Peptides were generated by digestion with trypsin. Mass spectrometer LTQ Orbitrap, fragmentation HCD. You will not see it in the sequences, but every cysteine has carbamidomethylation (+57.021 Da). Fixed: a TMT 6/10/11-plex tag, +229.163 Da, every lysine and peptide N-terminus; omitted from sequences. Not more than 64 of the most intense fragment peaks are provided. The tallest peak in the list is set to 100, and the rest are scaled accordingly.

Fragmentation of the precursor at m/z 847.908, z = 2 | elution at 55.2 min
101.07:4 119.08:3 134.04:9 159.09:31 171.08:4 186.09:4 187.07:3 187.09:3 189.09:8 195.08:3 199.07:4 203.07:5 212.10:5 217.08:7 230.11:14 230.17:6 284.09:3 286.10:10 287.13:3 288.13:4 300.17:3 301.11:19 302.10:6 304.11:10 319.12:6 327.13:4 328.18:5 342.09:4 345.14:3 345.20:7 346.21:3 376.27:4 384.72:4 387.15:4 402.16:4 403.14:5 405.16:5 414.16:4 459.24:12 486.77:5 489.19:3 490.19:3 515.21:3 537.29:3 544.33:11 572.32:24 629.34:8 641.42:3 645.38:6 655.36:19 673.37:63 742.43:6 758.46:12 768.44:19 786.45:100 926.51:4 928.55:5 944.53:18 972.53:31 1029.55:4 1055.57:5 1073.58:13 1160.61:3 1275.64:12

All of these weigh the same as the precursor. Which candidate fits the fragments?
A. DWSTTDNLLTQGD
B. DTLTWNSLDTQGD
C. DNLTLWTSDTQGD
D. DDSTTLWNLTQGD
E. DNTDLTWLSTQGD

The peptide is DNLTLWTSDTQGD (C). Matching b and y ions: 4 for A, 5 for B, 11 for C, 4 for D and 5 for E.

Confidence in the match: high, 99%
Assigned peaks: 101.07 = Q immonium, 134.04 = y1, 159.09 = W immonium, 171.08 = internal TS-H2O, 186.09 = internal QG, 189.09 = internal TS, 199.07 = internal DT-H2O, 203.07 = internal SD, 212.10 = internal TQ-H2O, 217.08 = internal DT, 230.11 = internal TQ, 230.17 = cleaved tag, 286.10 = internal TSD-H2O, 287.13 = internal TQG, 288.13 = internal WT, 300.17 = internal LW, 301.11 = y3-H2O, 302.10 = y3-NH3, 304.11 = internal TSD, 319.12 = y3, 327.13 = internal DTQ-H2O, 345.14 = internal DTQ, 345.20 = b1, 402.16 = y4-H2O, 403.14 = y4-NH3, 405.16 = internal TSDT, 459.24 = b2, 490.19 = internal WTSD, 544.33 = a3, 572.32 = b3, 645.38 = a4, 655.36 = b4-H2O, 673.37 = b4, 758.46 = a5, 768.44 = b5-H2O, 786.45 = b5, 944.53 = a6, 972.53 = b6, 1055.57 = b7-H2O, 1073.58 = b7, 1160.61 = b8, 1275.64 = b9